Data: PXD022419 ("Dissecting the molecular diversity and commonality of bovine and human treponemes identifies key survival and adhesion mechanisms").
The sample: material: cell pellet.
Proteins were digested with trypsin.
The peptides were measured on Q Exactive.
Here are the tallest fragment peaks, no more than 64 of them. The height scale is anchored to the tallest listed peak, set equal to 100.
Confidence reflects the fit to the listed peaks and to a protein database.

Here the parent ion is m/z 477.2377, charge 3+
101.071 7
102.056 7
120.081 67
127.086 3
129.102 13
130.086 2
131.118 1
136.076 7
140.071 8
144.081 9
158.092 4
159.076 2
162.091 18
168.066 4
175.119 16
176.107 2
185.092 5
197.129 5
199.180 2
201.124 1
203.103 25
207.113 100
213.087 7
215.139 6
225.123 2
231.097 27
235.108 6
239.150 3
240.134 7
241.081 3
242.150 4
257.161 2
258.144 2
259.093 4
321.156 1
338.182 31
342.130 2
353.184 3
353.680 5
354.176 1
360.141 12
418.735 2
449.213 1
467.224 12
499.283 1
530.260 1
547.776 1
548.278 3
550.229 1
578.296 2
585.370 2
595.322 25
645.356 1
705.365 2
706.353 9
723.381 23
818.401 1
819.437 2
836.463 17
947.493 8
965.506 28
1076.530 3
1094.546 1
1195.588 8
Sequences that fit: {"SFTEELQKEYR": 0.99}
Calculated mass: 1428.6885 Da; Precursor mass error: +1.9 ppm; Cleavages seen: 9 of 10; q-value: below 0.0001; Precursor neutral mass: 1428.691 Da
Peak assignments:
101.071: imm(Q)
102.056: imm(E)
120.081: imm(F)
136.076: imm(Y)
158.092: y1-17
175.119: y1
203.103: int(TE-28)
207.113: a2
213.087: int(TE-18)
231.097: int(TE)
235.108: b2
240.134: int(KE-18)
241.081: int(EE-18)
242.150: int(LQ)
257.161: int(QK)
258.144: int(KE)
259.093: int(EE)
321.156: y2-17
338.182: y2
342.130: int(TEE-18)
353.184: y5-18^2
353.680: y5-17^2
360.141: int(TEE)
418.735: y6^2
449.213: y3-18
467.224: y3
547.776: y8^2
578.296: y4-17
595.322: y4
705.365: y5-18
706.353: y5-17
723.381: y5
819.437: y6-17
836.463: y6
947.493: y7-18
965.506: y7
1076.530: y8-18
1094.546: y8
1195.588: y9